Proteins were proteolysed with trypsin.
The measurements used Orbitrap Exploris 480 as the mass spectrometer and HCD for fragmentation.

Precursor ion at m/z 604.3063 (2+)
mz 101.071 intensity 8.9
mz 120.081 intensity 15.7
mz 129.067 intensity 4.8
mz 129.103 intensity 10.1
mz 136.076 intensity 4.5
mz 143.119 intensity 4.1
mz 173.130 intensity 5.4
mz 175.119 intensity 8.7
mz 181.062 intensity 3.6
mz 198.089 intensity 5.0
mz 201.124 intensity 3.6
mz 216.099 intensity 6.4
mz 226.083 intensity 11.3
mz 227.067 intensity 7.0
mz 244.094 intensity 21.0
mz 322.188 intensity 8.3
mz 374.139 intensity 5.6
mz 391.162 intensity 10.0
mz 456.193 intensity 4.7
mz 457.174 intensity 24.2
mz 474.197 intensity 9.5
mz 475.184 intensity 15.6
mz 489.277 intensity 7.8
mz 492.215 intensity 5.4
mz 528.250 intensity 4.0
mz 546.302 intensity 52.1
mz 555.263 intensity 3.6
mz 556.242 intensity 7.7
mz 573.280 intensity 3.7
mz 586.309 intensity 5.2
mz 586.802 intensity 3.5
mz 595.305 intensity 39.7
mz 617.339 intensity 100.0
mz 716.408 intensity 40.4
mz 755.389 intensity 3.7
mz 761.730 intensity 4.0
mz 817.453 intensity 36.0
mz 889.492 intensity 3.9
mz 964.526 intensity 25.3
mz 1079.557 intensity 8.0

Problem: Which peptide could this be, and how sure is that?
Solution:
  QDFTVAGGSLGR (0.90)

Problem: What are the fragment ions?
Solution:
y1: 175.119
y5: 489.277
y6: 546.302
y7: 617.339
y8: 716.408
y9: 817.453
y10: 964.526
y11: 1079.557
b2: 244.094
b3: 391.162
b4: 492.215
b2-18: 226.083
b2-17: 227.067
b3-17: 374.139
b4-18: 474.197
b4-17: 475.184
a1: 101.071
a2: 216.099
p-18^2: 595.305
int(AG): 129.067
int(TV-28): 173.130
int(TV): 201.124
Imm-F: 120.081